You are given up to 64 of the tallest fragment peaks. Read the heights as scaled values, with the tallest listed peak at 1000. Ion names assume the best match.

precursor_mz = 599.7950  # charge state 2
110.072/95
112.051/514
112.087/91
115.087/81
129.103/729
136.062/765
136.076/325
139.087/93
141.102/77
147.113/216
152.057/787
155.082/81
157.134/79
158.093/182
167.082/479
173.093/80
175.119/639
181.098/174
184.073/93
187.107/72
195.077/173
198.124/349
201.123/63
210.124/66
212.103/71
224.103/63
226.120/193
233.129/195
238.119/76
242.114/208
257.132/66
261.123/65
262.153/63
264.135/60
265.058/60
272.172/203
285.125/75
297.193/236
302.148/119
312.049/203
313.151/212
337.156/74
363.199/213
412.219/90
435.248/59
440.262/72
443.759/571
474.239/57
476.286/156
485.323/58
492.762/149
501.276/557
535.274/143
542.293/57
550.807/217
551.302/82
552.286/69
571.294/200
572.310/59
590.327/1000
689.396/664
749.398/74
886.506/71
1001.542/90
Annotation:
m/z 175.119: y1 +R
m/z 262.153: y2 +S
m/z 363.199: y3 +T
m/z 476.286: y4 +L
m/z 590.327: y5 +N
m/z 689.396: y6 +V
m/z 158.093: y1-17
m/z 572.310: y5-18
m/z 886.506: y8-98
m/z 443.759: y8-98^2
m/z 1001.542: y9-98
m/z 501.276: y9-98^2
m/z 412.219: b4-98
m/z 187.107: a2
m/z 550.807: precursor-98^2
m/z 112.087: imm. R-17
Top hit: VDS(+79.97)KVNLTSR
Reliability: 0.99
PTMs: phosphorylation on S3
Chemical formula: C46H84N15O20P
Theoretical neutral mass: 1197.5755 Da
Mass error: -0.0 ppm
Matched intensity: 36%
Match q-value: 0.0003
Residues whose order the peaks leave open: V1-K4

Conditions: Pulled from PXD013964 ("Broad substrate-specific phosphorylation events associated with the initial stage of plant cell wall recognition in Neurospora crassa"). The sample originates from Neurospora crassa. The digestion used trypsin. For these measurements the instrument was Q Exactive.